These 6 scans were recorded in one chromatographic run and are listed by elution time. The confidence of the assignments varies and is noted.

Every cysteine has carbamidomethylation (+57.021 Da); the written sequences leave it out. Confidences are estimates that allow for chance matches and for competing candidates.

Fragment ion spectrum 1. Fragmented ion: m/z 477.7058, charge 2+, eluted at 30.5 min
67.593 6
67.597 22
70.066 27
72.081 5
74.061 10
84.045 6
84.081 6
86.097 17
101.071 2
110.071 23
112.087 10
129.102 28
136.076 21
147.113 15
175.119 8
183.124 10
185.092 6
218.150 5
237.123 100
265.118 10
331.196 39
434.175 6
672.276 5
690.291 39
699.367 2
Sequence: TYEDDPSK
ID confidence: speculative
Measured neutral mass: 953.397 Da
Fragment ions: 147.113 (y1), 331.196 (y3), 690.291 (y6), 265.118 (b2), 129.102 (y1-18), 672.276 (y6-18), 74.061 (a1), 237.123 (a2), 185.092 (internal-PS), 70.066 (immonium P), 84.045 (immonium E-18), 84.081 (immonium K-17), 136.076 (immonium Y)

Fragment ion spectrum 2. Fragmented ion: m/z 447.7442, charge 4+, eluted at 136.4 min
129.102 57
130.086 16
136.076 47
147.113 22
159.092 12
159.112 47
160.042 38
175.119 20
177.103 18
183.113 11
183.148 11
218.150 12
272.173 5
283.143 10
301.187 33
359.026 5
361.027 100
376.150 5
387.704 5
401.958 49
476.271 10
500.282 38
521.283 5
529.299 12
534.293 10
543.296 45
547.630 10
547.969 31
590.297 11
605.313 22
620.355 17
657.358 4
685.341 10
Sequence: FGRAEGRLPTLDAWAK
ID confidence: good
Precursor mass error: -0.1 ppm
Explained intensity: 30%
Measured neutral mass: 1786.948 Da
Residues the ladder does not order: G2-R7, L8-T10, A13-W14
Fragment ions: 147.113 (y1), 218.150 (y2), 590.297 (y5), 547.630 (y15(3+)), 387.704 (b7(2+)), 543.296 (b10(2+)), 657.358 (b12(2+)), 129.102 (y1-18), 130.086 (y1-17), 534.293 (b10-18(2+)), 177.103 (a2), 159.092 (immonium W)

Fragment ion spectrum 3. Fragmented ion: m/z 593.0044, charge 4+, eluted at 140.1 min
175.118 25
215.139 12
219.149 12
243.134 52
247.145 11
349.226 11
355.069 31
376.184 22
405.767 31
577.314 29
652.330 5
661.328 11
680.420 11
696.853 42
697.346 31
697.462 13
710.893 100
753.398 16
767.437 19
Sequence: no reliable match
Measured neutral mass: 2367.988 Da

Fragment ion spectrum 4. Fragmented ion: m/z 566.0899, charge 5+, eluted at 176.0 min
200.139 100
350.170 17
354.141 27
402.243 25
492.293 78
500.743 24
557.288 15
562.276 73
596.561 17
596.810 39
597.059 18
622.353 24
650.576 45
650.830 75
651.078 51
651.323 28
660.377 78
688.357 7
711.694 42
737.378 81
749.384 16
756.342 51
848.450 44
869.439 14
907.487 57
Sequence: NITDHLAVLRPHCWLMIGHCGGLR
ID confidence: good
Precursor mass error: -0.7 ppm
Explained intensity: 39%
Measured neutral mass: 2825.413 Da
Residues the ladder does not order: N1-H5, A7-W14, G21-R24
Fragment ions: 402.243 (y4), 562.276 (y5), 350.170 (y6(2+)), 756.342 (y7), 869.439 (y8), 500.743 (y9(2+)), 557.288 (y10(2+)), 711.694 (y18(3+)), 749.384 (y19(3+)), 200.139 (a2), 354.141 (internal-TDH)
Probably co-isolated: HVGVVPAMGIDGLSAFK, charge 3, m/z 566.64; its peaks: 492.293 (b5), 622.353 (y6), 660.377 (b7), 737.378 (y7), 907.487 (y9)

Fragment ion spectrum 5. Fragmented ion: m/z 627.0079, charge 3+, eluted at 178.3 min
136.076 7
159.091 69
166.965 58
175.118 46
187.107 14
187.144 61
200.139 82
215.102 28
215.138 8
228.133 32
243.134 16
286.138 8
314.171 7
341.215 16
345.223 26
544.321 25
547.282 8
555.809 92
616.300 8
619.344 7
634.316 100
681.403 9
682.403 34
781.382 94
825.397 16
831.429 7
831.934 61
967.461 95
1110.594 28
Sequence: NLLEAIDPSIMPKPGQR
ID confidence: fair
Measured neutral mass: 1878.002 Da
Fragment ions: 175.118 (y1), 682.403 (y6), 1110.594 (y10), 555.809 (y10(2+)), 228.133 (b2), 341.215 (b3), 200.139 (a2), 314.171 (internal-LEA)

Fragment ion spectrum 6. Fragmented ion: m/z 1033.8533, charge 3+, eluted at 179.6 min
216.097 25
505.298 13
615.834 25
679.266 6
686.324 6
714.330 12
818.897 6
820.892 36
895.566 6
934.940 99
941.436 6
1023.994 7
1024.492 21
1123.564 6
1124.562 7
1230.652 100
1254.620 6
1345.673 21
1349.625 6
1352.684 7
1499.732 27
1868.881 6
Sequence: none found
Measured neutral mass: 3098.538 Da

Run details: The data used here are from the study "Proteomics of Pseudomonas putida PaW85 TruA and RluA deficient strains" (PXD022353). Organism: Pseudomonas putida KT2440. Experimental condition: strain: PaW85 (KT2440 isogenic); material: whole cells; genotype: wild type; medium: M9 glucose + casamino acids; time: mid-log phase. Digestion: trypsin. The instrument used was LTQ Orbitrap XL.